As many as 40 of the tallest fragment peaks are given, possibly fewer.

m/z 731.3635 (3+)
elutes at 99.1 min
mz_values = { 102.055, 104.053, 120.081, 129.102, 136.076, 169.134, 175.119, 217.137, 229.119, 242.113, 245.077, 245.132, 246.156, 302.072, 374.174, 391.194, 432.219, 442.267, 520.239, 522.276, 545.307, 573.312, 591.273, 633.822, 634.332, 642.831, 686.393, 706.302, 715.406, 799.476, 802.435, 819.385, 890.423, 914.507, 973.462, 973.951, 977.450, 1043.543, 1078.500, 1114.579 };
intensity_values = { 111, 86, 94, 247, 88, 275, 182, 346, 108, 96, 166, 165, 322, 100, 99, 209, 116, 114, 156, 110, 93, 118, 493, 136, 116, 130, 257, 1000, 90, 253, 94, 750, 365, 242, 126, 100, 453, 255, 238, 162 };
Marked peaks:
175.119: y1 +R
391.194: y3 +SE
520.239: y4 +E
591.273: y5 +A
706.302: y6 +D
819.385: y7 +L
890.423: y8 +A
977.450: y9 +S
1078.500: y10 +T
442.267: b4
573.312: b5 +M
686.393: b6 +L
799.476: b7 +L
914.507: b8 +D
1043.543: b9 +E
522.276: b9²⁺
1114.579: b10 +A
642.831: b12-H2O²⁺
229.119: internal LD
245.077: internal DE
102.055: immonium E
104.053: immonium M
Candidates, best first:
1) KAEIMLLDEATSALDAESER, confident
Formula: C91H154N24O36S | Calculated monoisotopic mass: 2191.0678 Da | Precursor error: +0.4 ppm | Matched intensity: 69% | Measured neutral mass: 2191.069 Da | Order taken from the database: K1-I4, S18-E19
Probable second peptide in the scan: IMEIDDHIGC[Carbamidomethyl]AMSGLIADAR/3 at m/z 730.01, with b2 245.132, y2 246.156, b3 374.174, y4 432.219, y5 545.307, y7 715.406

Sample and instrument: The origin of the sample is Arabidopsis thaliana. Conditions of this sample: strain: Columbia-0; genotype: wild type. The digesting enzyme was trypsin. Instrument: Q Exactive HF (fragmentation by HCD).